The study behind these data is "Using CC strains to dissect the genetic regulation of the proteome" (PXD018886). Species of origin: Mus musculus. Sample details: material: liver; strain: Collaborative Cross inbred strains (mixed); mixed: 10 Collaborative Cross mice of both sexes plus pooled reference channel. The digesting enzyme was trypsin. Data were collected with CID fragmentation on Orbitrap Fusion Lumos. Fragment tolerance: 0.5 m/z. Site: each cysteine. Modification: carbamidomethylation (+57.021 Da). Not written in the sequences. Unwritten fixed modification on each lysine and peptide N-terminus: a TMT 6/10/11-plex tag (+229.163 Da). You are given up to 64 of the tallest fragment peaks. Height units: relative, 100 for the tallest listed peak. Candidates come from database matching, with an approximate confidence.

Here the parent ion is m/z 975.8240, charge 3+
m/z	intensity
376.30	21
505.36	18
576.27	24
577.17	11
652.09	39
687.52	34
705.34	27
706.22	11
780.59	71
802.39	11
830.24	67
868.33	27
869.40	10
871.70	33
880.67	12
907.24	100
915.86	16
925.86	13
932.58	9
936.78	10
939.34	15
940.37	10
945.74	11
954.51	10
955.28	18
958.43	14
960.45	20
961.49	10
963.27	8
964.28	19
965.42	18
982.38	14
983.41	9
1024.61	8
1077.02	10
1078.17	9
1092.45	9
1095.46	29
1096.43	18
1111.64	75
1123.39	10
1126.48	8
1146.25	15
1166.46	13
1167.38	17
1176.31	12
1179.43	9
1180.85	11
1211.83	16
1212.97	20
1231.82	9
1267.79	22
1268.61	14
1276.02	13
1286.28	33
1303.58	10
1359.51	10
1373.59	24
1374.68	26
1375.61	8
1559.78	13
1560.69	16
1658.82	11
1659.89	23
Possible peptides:
* DSWGNQWQAAWVTALNYEAEK (very strong, 99%)
Modified residues: only the fixed ones
Monoisotopic mass: 2924.4499 Da
Intensity explained: 60%
Order not fixed by the main ion series: D1-G4, N5-A9
Peak assignments:
| m/z | ion |
|---|---|
| 376.30 | y1 |
| 505.36 | y2 |
| 576.27 | y3 |
| 705.34 | y4 |
| 868.33 | y5 |
| 982.38 | y6 |
| 1095.46 | y7 |
| 1267.79 | y9 |
| 1126.48 | y17++ |
| 652.09 | b9++ |
| 1373.59 | b10 |
| 687.52 | b10++ |
| 1559.78 | b11 |
| 780.59 | b11++ |
| 1658.82 | b12 |
| 830.24 | b12++ |
| 880.67 | b13++ |
| 915.86 | b14++ |
| 1276.02 | b20++ |
| 871.70 | b13-H2O++ |
| 907.24 | b14-H2O++ |
| 1166.46 | y8 or b18-H2O++ |
| 577.17 | y3 iso1 |
| 706.22 | y4 iso1 |
| 869.40 | y5 iso1 |
| 983.41 | y6 iso1 |
| 1096.43 | y7 iso1 |
| 1268.61 | y9 iso1 |
| 1374.68 | b10 iso1 |
| 1560.69 | b11 iso1 |